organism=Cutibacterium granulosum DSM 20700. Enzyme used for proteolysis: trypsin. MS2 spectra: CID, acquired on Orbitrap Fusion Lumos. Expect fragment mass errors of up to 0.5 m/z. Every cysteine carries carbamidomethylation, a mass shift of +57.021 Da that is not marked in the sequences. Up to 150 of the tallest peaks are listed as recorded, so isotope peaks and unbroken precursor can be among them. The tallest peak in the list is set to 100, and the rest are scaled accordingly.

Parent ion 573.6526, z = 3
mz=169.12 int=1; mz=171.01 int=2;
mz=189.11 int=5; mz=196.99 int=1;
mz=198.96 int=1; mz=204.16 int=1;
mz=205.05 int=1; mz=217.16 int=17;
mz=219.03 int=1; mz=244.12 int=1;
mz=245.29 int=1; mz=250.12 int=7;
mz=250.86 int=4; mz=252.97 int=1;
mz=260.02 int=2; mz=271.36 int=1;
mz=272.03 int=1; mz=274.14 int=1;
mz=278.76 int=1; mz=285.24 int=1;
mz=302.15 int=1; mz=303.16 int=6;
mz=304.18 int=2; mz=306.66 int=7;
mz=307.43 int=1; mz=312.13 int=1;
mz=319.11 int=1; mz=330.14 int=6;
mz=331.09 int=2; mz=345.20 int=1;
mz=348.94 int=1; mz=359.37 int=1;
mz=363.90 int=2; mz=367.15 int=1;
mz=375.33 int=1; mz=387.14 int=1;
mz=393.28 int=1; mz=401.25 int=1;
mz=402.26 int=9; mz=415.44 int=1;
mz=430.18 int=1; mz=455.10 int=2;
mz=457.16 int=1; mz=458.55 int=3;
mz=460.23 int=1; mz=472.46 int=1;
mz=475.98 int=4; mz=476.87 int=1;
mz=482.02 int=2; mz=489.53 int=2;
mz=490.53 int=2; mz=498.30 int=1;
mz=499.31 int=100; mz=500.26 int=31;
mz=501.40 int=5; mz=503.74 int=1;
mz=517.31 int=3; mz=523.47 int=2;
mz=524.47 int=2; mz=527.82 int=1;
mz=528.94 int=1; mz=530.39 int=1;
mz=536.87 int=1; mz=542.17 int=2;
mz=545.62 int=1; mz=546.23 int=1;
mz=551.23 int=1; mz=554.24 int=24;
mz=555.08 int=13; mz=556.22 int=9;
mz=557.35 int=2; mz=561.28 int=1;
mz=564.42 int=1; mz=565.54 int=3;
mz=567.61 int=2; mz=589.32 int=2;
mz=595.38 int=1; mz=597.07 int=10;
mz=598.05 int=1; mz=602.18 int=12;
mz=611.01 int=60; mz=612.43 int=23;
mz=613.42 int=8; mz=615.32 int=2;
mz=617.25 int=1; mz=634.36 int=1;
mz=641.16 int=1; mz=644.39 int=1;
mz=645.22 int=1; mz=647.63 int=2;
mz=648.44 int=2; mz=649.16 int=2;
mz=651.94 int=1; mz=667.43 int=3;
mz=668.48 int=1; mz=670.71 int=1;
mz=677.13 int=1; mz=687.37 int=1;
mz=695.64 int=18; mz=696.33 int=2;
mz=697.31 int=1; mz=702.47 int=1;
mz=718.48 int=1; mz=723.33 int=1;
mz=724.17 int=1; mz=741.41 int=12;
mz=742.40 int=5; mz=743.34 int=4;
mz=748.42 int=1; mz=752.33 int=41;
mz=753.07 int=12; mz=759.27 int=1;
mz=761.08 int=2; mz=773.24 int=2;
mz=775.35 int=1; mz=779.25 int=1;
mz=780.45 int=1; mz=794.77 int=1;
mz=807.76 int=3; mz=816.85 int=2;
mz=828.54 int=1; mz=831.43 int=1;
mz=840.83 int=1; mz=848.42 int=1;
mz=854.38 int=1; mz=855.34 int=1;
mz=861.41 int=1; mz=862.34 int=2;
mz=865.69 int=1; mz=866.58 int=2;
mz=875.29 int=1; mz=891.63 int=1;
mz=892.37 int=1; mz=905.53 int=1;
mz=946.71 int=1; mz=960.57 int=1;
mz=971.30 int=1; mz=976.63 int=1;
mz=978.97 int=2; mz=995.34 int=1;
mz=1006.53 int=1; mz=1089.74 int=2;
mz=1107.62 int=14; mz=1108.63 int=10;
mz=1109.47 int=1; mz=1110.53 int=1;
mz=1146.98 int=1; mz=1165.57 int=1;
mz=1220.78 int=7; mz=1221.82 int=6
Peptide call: SELGLLHDLELPVQR, very strong, 99%
Modified residues: none; Chemical formula: C76H127N21O24; Bond coverage: 7 of 14; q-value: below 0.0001; Source protein: DNA polymerase I (polA, U1FAR7); Residues: 481-495; Organism: Cutibacterium granulosum; Observed mass: 1717.936 Da; Order taken from the database: S1-E2, G4-L9, Q14-R15
What each peak is: 303.16 -> y2, 402.26 -> y3, 499.31 -> y4, 250.12 -> y4 2+, 612.43 -> y5, 306.66 -> y5 2+, 741.41 -> y6, 695.64 -> y12 2+, 752.33 -> y13 2+, 217.16 -> b2, 330.14 -> b3, 1107.62 -> b10, 1220.78 -> b11, 611.01 -> b11 2+, 189.11 -> a2, 554.24 -> b10 2+ or y9 2+, 742.40 -> y6 13C, 1108.63 -> b10 13C, 1221.82 -> b11 13C